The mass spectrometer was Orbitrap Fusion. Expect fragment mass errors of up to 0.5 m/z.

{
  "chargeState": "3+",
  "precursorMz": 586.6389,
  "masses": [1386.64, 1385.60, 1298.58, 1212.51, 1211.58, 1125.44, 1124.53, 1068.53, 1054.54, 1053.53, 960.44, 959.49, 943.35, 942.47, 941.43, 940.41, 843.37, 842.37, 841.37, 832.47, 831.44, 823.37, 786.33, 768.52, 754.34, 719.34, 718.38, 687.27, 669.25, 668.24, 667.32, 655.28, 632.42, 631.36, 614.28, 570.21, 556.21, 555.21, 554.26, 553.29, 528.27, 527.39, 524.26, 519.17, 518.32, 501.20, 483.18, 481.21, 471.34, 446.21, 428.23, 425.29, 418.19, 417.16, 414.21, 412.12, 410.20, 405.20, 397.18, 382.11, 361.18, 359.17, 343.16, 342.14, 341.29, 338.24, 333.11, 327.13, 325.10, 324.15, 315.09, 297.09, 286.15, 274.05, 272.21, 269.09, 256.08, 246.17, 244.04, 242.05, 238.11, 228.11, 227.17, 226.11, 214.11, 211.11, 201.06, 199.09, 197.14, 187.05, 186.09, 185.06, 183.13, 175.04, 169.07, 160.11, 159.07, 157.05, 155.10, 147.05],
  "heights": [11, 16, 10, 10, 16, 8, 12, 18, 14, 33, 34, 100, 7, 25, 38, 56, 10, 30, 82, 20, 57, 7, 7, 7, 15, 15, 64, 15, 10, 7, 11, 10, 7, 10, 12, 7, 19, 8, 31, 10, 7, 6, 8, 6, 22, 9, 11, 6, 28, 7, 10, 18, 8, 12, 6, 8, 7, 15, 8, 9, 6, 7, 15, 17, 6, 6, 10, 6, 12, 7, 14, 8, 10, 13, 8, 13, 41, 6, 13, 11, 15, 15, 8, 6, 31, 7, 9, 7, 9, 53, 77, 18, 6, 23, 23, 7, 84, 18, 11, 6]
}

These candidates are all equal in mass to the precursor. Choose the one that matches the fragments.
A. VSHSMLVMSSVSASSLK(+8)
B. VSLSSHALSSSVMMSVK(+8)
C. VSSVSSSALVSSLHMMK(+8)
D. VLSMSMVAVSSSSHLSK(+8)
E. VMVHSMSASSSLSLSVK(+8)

The answer is C.

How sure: high
Assigned peaks:
155.10: y1+
159.07: a2+
169.07: b2-H2O+
246.17: a3+
256.08: b3-H2O+
269.09: y2-NH3+
274.05: b3+
286.15: y2+
410.20: b9++
417.16: y3+
527.39: y9++
554.26: y4+
555.21: y4+ M+1
667.32: y5+
687.27: b8-H2O+
754.34: y6+
786.33: y15++
823.37: y7-H2O+
841.37: y7+
842.37: y7+ M+1
940.41: y8+
941.43: y8+ M+1
1053.53: y9+
1054.54: y9+ M+1
1124.53: y10+
1125.44: y10+ M+1
1211.58: y11+
1212.51: y11+ M+1
1298.58: y12+
1385.60: y13+
1386.64: y13+ M+1